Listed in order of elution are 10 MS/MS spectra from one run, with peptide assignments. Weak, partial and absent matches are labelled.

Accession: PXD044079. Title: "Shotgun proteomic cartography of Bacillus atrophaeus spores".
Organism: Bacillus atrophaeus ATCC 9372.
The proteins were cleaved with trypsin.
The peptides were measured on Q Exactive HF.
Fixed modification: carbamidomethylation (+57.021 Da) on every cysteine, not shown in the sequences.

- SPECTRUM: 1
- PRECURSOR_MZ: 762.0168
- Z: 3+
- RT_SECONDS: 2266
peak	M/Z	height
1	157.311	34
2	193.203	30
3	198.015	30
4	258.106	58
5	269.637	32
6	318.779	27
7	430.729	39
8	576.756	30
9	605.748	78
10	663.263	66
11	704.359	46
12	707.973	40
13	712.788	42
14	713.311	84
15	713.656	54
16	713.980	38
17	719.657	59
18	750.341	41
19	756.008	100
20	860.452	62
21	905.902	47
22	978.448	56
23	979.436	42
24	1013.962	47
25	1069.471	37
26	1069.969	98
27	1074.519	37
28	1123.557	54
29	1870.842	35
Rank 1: GAEAANTGKGSLDDVGVKAENDK with a calcium ion in place of two protons (+37.947 Da) (unlocalised)
Confidence: possible
Explained peaks: 756.008: precursor-H2O³⁺; 1069.969: y21-NH3²⁺; 605.748: b13²⁺; 663.263: b14²⁺; 860.452: y8; 258.106: b3; 978.448: y19²⁺; 1013.962: y20²⁺; 704.359: y6; 712.788: b15²⁺; 430.729: y8²⁺; 1069.471: b22²⁺; 1074.519: y10

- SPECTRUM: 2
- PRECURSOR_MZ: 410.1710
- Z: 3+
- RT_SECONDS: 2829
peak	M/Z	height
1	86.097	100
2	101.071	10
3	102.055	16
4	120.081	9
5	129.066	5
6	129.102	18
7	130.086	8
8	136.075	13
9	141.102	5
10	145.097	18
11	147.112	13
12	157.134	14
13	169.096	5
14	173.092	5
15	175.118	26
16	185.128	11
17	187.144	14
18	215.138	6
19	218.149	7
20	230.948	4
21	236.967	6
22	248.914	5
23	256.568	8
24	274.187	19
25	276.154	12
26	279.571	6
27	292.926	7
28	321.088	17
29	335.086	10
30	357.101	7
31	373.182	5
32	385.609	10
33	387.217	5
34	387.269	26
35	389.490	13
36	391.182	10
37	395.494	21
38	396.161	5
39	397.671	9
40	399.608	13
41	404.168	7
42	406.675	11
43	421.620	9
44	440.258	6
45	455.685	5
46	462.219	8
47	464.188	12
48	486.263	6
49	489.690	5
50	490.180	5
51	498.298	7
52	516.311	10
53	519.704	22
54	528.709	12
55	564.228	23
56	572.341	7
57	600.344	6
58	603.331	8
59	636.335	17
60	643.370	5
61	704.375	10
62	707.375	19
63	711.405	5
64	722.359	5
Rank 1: TAEDEEELVR with a calcium ion in place of two protons (+37.947 Da); the site is not settled
Confidence: probable
Explained peaks: 86.097: immonium L/I; 387.269: y3; 175.118: y1; 564.228: y9²⁺; 519.704: y8-H2O²⁺; 274.187: y2; 145.097: a2; 102.055: immonium E; 528.709: y8²⁺; 464.188: y7²⁺; 406.675: y6²⁺; 516.311: y4; 397.671: y6-H2O²⁺; 404.168: precursor-H2O³⁺; 498.298: y4-H2O; 173.092: b2

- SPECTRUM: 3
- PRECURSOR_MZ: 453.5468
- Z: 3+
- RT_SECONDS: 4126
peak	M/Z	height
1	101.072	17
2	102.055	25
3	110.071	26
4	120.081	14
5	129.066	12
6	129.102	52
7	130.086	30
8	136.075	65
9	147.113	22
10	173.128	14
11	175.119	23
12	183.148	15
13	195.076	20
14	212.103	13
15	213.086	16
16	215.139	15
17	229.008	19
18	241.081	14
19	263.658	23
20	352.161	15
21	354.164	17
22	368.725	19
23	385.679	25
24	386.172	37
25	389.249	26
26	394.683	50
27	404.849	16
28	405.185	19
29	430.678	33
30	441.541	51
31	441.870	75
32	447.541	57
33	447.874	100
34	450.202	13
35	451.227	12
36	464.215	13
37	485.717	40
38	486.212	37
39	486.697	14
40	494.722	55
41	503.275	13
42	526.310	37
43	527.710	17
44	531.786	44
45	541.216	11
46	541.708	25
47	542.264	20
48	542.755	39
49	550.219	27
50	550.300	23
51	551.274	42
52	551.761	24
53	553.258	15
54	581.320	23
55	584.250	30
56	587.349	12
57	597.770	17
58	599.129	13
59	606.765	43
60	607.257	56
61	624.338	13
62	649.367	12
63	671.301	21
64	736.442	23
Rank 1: unknown

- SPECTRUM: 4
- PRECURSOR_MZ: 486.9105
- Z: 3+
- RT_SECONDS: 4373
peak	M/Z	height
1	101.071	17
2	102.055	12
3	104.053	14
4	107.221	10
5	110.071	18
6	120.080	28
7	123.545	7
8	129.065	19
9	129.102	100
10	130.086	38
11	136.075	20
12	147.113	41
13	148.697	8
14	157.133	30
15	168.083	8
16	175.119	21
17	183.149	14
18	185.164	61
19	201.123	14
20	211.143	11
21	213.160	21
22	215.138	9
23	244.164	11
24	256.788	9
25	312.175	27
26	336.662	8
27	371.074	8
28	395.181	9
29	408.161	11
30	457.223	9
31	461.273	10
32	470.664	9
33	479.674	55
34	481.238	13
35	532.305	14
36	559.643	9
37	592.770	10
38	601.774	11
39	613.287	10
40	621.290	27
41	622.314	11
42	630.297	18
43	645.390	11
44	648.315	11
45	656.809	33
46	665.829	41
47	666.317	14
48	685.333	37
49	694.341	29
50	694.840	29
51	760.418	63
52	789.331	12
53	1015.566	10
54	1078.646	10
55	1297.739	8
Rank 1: AGSSEYPIDILKK with a calcium ion in place of two protons (+37.947 Da); the site is not settled
Confidence: possible
Explained peaks: 129.102: y1-H2O; 665.829: y11²⁺; 147.113: y1; 130.086: y1-NH3; 685.333: y12-H2O²⁺; 656.809: b12²⁺; 694.840: y12²⁺ M+1; 694.341: y12²⁺; 136.075: immonium Y; 129.065: b2; 101.071: a2; 622.314: y10²⁺

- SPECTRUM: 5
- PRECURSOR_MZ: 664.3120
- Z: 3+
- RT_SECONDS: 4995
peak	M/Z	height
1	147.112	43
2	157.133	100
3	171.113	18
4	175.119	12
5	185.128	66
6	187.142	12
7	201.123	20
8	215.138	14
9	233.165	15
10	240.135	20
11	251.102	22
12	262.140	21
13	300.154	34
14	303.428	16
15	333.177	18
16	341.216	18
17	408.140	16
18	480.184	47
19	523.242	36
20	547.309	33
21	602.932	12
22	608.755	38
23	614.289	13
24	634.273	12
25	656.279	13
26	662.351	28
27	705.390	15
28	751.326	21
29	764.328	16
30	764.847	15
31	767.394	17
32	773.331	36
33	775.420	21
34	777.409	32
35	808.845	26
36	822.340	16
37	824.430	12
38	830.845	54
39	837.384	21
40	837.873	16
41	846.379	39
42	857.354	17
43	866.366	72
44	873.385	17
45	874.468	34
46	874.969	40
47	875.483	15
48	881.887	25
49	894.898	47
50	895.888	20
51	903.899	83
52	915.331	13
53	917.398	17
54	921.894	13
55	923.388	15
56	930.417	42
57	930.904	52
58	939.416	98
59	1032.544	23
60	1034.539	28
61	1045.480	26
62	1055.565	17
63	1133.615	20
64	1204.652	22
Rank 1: LADYEITDEKLDTIADK, carrying a calcium ion in place of two protons (+37.947 Da) at an undetermined site
Confidence: probable
Explained peaks: 157.133: a2; 939.416: y16²⁺; 903.899: y15²⁺; 185.128: b2; 930.904: y16-NH3²⁺; 894.898: y15-H2O²⁺; 147.112: y1; 930.417: y16-H2O²⁺; 846.379: y14²⁺; 608.755: b10²⁺; 773.331: b13²⁺; 300.154: b3; 547.309: y5; 1032.544: y9; 775.420: y7; 837.384: y14-H2O²⁺; 262.140: y2; 333.177: y3; 764.328: b13-H2O²⁺; 837.873: y14-NH3²⁺; 408.140: internal-DYE; 764.847: y13²⁺; 215.138: internal-IT; 187.142: internal-IT-CO; 602.932: y15³⁺

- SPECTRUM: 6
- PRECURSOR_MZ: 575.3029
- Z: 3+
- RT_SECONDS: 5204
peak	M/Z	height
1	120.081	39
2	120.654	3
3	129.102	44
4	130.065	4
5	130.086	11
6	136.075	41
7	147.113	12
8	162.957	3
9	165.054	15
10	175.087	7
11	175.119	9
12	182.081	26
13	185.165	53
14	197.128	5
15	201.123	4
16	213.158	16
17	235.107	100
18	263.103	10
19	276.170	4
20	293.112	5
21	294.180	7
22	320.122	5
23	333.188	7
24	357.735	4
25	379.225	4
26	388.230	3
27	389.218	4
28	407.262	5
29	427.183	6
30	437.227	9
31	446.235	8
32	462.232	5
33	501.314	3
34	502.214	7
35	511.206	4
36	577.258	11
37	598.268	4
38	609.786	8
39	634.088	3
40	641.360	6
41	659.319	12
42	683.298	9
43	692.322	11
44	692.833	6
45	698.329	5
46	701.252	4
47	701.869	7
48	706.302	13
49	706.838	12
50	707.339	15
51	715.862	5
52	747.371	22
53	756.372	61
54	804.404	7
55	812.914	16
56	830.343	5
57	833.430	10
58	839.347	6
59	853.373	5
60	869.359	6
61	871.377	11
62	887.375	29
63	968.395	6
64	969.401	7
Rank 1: VIVAINKDPEAEIFK, carrying a calcium ion in place of two protons (+37.947 Da) at an undetermined site
Confidence: probable
Explained peaks: 756.372: y13²⁺; 185.165: a2; 129.102: y1-H2O; 120.081: immonium F; 747.371: y13-H2O²⁺; 812.914: y14²⁺; 213.158: b2; 707.339: y12²⁺ M+1; 659.319: b12²⁺; 147.113: y1; 706.838: y12²⁺; 130.086: y1-NH3; 833.430: y7; 437.227: b8-H2O²⁺; 446.235: b8²⁺; 294.180: y2; 804.404: y14-NH3²⁺; 969.401: y8-H2O M+1; 968.395: y8-H2O; 427.183: internal-PEAE; 698.329: y12-NH3²⁺; 715.862: b13²⁺; 407.262: y3; 276.170: y2-H2O

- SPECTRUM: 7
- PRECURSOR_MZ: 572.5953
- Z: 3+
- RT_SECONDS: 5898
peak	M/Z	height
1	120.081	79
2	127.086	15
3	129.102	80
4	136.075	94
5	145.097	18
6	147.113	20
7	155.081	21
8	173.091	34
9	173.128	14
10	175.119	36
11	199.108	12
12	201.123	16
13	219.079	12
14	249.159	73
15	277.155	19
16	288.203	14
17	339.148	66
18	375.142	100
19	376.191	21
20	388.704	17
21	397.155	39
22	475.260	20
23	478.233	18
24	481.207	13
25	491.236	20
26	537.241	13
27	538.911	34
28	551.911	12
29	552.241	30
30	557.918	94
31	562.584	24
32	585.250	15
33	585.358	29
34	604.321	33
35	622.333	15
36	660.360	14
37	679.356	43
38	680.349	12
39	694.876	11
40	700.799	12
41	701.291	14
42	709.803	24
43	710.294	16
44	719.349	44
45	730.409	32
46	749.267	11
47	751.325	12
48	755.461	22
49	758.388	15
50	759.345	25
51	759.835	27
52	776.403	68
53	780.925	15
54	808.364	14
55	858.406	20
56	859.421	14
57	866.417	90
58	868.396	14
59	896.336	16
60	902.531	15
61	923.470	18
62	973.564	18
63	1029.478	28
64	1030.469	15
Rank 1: TPVEVNDFPGFVSNR with a calcium ion in place of two protons (+37.947 Da); the site is not settled
Confidence: probable
Explained peaks: 120.081: immonium F; 776.403: y7; 679.356: y6; 175.119: y1; 538.911: y14³⁺; 604.321: y5-H2O; 759.345: y13²⁺; 709.803: y12²⁺; 376.191: y3; 475.260: y4; 923.470: y8; 388.704: y7²⁺; 758.388: y7-H2O; 622.333: y5; 701.291: y12-NH3²⁺; 199.108: b2; 700.799: y12-H2O²⁺

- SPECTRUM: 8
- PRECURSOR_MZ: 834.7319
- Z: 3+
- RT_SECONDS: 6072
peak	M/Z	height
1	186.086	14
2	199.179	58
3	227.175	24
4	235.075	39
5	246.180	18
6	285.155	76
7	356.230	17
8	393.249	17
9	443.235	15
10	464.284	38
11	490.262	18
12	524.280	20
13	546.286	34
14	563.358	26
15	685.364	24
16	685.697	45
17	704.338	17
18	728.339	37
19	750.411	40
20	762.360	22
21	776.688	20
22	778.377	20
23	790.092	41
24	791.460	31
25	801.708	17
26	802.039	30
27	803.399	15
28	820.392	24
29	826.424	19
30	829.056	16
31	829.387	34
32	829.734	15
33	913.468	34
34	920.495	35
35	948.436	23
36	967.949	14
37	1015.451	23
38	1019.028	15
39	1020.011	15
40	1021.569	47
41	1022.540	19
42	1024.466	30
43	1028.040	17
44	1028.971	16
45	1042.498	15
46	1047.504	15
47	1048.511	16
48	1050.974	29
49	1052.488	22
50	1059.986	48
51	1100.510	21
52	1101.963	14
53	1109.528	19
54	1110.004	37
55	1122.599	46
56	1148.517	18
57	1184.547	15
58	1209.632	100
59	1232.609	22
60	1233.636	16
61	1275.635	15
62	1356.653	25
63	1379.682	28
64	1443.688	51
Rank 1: VGQVANYDKLTLDVWTDGSTGPK + a calcium ion in place of two protons (+37.947 Da) (site open)
Confidence: possible
Explained peaks: 285.155: b3; 1059.986: y19²⁺; 728.339: b13²⁺; 829.387: precursor-NH3³⁺ M+1; 546.286: y6; 802.039: y22³⁺ M+1; 1024.466: y18²⁺; 1050.974: b19²⁺; 948.436: y9; 1015.451: y18-H2O²⁺; 762.360: y8; 1100.510: y20-H2O²⁺; 1109.528: y20²⁺; 801.708: y22³⁺; 1048.511: y10 M+1; 829.056: precursor-NH3³⁺; 1047.504: y10; 1275.635: y12

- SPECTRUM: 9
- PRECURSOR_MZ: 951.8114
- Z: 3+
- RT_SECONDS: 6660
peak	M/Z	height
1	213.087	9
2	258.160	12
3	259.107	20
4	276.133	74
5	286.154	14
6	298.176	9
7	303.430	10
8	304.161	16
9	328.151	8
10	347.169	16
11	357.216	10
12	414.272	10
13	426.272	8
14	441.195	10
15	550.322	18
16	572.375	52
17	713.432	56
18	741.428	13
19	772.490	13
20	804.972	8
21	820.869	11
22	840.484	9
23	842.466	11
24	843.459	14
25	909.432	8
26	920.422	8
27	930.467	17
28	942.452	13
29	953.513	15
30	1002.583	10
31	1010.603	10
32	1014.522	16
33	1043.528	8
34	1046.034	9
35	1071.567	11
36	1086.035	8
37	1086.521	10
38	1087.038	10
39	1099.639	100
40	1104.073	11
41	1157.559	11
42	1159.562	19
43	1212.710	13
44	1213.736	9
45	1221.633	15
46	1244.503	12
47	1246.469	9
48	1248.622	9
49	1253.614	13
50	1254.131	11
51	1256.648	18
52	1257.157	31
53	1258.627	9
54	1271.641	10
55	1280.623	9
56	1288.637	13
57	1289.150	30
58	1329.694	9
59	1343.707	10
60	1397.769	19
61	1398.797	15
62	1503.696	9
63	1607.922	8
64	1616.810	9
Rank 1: FQAGELDWAGM(+15.99)PLGQLPTESLPSLKK + an aluminium ion in place of three protons (+23.958 Da) (site open)
Confidence: unlikely
Explained peaks: 1099.639: y10; 276.133: b2; 572.375: y5; 259.107: b2-NH3; 550.322: y10²⁺; 930.467: precursor-CH4SO³⁺; 347.169: b3; 1212.710: y11; 772.490: y7; 1254.131: y23²⁺; 1002.583: y9; 1246.469: b11; 1280.623: y24-H2O²⁺; 298.176: internal-SLP; 1607.922: y15; 328.151: internal-PTE; 426.272: internal-PSLK

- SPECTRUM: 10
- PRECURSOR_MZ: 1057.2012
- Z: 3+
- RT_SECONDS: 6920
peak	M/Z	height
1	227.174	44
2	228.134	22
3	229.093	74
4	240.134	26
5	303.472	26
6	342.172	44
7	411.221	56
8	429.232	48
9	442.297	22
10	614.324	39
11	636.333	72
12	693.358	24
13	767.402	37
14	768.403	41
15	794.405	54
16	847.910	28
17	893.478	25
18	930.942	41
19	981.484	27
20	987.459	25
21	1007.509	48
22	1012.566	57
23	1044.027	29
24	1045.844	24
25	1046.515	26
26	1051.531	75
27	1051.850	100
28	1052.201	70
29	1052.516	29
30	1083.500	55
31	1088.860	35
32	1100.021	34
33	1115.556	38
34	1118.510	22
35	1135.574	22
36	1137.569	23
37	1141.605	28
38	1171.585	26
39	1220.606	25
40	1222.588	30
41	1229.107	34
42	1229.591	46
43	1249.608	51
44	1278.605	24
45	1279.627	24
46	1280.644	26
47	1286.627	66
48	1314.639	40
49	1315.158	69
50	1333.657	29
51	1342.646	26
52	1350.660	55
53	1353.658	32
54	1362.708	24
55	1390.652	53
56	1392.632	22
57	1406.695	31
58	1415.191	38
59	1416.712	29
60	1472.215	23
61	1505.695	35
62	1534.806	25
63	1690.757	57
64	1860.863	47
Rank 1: NNLQKDDIDLFLAGDLLNQNVTANYVAR plus a sodium ion in place of a proton (+21.982 Da), site not determined
Confidence: possible
Explained peaks: 1051.531: precursor-NH3³⁺; 229.093: b2; 1286.627: y23²⁺; 1350.660: y24²⁺; 794.405: y7; 1249.608: y11; 1007.509: y9; 342.172: b3; 1505.695: b13-NH3; 1229.107: y22²⁺; 847.910: b15²⁺; 981.484: y18-NH3²⁺; 1171.585: y21²⁺; 893.478: y8; 1220.606: y22-NH3²⁺; 693.358: y6; 1362.708: y12; 1135.574: y10